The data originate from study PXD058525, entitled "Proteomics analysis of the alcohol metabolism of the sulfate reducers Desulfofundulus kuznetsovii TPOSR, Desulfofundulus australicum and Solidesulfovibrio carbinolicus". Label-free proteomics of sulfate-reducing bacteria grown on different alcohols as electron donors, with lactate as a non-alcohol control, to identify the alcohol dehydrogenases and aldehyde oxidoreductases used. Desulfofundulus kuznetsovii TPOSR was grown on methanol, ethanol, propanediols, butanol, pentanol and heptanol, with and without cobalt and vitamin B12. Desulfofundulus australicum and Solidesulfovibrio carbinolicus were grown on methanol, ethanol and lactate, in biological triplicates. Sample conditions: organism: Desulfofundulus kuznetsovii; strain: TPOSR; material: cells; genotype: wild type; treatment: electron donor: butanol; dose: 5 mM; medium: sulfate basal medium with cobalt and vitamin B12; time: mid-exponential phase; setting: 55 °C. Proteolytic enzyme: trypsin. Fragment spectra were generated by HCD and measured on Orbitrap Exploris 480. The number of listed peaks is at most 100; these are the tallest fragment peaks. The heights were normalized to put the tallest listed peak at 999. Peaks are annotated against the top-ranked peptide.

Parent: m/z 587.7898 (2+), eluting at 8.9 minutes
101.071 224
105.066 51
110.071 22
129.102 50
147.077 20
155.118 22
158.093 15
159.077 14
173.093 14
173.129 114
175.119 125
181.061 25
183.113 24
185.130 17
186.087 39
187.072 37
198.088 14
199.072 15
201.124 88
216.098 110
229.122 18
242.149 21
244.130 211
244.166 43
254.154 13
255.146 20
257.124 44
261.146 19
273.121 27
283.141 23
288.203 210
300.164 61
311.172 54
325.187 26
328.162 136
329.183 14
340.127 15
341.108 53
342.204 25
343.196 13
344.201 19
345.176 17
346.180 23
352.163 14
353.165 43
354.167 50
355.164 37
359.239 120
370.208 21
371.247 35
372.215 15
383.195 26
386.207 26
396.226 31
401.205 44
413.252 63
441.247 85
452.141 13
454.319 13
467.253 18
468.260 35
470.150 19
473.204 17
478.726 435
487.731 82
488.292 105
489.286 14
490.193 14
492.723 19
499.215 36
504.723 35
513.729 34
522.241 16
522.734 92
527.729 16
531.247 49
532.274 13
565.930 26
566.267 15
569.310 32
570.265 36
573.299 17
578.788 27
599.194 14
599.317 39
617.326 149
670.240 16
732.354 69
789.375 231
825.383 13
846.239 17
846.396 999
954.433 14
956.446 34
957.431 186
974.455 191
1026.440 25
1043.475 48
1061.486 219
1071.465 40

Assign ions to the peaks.
846.396 y(8), 478.726 y(9)-H2O 2+, 789.375 y(7), 101.071 immonium Q, 1061.486 y(10), 288.203 y(2), 974.455 y(9), 957.431 y(9)-NH3, 617.326 y(5), 175.119 y(1), 359.239 y(3), 173.129 a(2), 216.098 int(SQ), 522.734 y(10)-NH3 2+, 201.124 b(2), 487.731 y(9) 2+, 732.354 y(6), 300.164 y(5)-H2O 2+, 311.172 b(3)-H2O, 531.247 y(10) 2+, 1043.475 y(10)-H2O, 186.087 int(QG), 599.317 y(5)-H2O, 956.446 y(9)-H2O, 578.788 prec-H2O 2+, 273.121 int(SQG), 386.207 b(4), 183.113 b(2)-H2O, 185.130 int(AL), 522.241 y(10)-H2O 2+, 158.093 y(1)-NH3, 198.088 int(SQ-H2O), 329.183 b(3)

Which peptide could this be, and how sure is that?
LSQGGDEEALR
Probability correct: 0.99

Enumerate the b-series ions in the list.
b2, b3 and b4.

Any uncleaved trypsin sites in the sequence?
None present.